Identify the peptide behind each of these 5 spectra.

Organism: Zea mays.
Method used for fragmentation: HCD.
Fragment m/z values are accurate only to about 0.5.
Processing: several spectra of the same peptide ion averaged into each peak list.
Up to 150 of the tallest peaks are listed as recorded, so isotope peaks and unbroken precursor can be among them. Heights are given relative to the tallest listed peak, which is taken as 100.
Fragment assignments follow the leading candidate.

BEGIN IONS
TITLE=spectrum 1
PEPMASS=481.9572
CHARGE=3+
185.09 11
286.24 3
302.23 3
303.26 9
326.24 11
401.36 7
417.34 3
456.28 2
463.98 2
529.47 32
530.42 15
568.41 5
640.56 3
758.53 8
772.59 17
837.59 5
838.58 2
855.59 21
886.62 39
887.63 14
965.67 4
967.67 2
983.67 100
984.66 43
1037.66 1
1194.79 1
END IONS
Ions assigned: 303.26 y2, 529.47 y4, 886.62 y7, 983.67 y8, 286.24 y2-NH3, 965.67 y8-H2O, 530.42 y4+i, 887.63 y7+i, 984.66 y8+i
Possible peptides:
  IFSLPDLELIRK [probable]
Matched intensity: 71%
Backbone bonds with an ion: 4 of 11

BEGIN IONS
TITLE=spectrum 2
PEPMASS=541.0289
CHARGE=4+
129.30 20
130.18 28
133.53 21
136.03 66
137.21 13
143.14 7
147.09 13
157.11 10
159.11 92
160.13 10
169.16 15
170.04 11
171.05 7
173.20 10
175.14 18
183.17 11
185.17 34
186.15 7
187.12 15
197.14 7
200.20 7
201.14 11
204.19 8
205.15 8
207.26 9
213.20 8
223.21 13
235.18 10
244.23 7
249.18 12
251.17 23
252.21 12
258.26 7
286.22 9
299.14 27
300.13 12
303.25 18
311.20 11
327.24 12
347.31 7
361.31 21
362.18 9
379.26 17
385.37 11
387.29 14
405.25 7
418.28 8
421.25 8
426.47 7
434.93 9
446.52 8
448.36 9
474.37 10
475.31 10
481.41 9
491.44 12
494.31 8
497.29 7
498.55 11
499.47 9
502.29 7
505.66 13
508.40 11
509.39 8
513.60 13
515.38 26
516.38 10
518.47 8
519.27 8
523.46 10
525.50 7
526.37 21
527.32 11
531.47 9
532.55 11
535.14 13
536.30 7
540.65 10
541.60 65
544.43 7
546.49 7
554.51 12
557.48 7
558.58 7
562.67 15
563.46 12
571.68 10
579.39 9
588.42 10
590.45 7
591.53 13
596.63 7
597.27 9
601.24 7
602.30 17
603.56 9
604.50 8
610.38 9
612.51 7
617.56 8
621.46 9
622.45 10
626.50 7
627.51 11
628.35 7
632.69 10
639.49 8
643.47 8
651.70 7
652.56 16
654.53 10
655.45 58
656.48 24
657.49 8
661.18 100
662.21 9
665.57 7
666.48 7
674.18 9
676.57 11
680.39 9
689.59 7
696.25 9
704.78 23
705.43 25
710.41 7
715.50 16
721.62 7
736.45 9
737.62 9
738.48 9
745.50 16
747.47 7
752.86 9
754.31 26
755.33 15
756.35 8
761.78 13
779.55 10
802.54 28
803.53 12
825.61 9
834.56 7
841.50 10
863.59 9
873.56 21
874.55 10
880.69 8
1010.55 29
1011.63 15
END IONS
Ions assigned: 147.09 y1, 303.25 y2, 418.28 y3, 515.38 y4, 258.26 y4(2+), 602.30 y5, 715.50 y6, 802.54 y7, 873.56 y8, 1010.55 y9, 612.51 y11(2+), 661.18 y12(2+), 251.17 b2, 379.26 b3, 526.37 b4, 655.45 b5, 841.50 b6, 421.25 b6(2+), 680.39 b11(2+), 130.18 y1-NH3, 286.22 y2-NH3, 223.21 a2, 159.11 imm W, 516.38 y4+i, 656.48 b5+i, 803.53 y7+i, 874.55 y8+i, 1011.63 y9+i
Possible peptides:
  HLQFEWPVNHASLSPDRK [secure]
Matched intensity: 32%
Backbone bonds with an ion: 15 of 17

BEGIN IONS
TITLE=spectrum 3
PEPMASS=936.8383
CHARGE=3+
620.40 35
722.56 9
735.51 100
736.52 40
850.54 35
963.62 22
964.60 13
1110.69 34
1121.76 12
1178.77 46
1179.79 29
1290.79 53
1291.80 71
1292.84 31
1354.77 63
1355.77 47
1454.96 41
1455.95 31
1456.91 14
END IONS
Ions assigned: 735.51 y7, 850.54 y8, 963.62 y9, 1110.69 y10, 1354.77 y12, 722.56 b7, 1121.76 b12, 1178.77 b13, 1291.80 b14, 1454.96 b15, 620.40 y6-H2O, 736.52 y7+i, 964.60 y9+i, 1179.79 b13+i, 1292.84 b14+i, 1355.77 y12+i, 1455.95 b15+i
Possible peptides:
  KPGVIINIGSAAGLYPM(ox)FLDPVYSAAK [probable]
Matched intensity: 91%
Backbone bonds with an ion: 9 of 26

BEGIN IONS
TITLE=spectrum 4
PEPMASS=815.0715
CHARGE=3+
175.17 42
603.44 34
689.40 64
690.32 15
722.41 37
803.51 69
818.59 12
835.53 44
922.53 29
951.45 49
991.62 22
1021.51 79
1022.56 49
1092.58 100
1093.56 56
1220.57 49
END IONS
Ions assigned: 175.17 y1, 689.40 y6, 803.51 y7, 1021.51 y9, 1092.58 y10, 1220.57 y11, 722.41 b6, 835.53 b7, 922.53 b8, 991.62 b9-H2O, 603.44 b11-H2O(2+) or b5-H2O, 690.32 y6+i, 1022.56 y9+i, 1093.56 y10+i
Possible peptides:
  HWISPTISSTLQAAFNSPQSDR [probable]
Matched intensity: 92%
Backbone bonds with an ion: 9 of 21

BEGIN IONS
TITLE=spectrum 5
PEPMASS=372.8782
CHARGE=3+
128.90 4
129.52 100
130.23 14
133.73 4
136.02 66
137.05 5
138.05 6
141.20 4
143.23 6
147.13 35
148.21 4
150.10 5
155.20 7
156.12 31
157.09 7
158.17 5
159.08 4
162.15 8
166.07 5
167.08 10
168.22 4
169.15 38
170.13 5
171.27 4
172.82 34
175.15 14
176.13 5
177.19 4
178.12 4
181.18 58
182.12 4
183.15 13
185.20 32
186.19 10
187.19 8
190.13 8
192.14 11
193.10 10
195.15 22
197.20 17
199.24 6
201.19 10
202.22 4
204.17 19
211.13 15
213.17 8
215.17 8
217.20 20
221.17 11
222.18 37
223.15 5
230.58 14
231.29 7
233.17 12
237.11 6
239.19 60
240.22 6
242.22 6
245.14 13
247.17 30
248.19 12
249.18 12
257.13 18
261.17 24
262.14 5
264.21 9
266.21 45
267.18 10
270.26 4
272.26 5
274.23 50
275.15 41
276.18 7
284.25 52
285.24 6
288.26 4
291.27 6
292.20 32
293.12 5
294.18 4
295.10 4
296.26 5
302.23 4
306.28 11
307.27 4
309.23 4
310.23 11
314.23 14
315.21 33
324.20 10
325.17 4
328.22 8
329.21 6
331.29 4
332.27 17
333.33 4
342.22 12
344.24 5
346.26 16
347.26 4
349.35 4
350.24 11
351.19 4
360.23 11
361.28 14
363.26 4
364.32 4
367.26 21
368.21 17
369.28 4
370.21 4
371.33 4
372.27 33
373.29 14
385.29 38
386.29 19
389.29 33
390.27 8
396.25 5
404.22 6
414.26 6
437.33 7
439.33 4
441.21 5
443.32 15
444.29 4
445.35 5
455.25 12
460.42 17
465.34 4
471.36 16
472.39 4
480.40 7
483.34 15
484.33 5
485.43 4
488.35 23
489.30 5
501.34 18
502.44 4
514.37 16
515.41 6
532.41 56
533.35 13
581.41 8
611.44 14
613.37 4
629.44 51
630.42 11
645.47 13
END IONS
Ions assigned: 147.13 y1, 284.25 y2, 385.29 y3, 532.41 y4, 629.44 y5, 315.21 y5(2+), 292.20 b2, 389.29 b3, 195.15 b3(2+), 488.35 b4, 266.21 y2-H2O, 274.23 b2-H2O, 264.21 a2, 361.28 a3, 136.02 imm Y, 390.27 b3+i, 489.30 b4+i, 533.35 y4+i, 630.42 y5+i
Possible peptides:
  KYPVPFTHK [secure]
Matched intensity: 28%
Backbone bonds with an ion: 7 of 8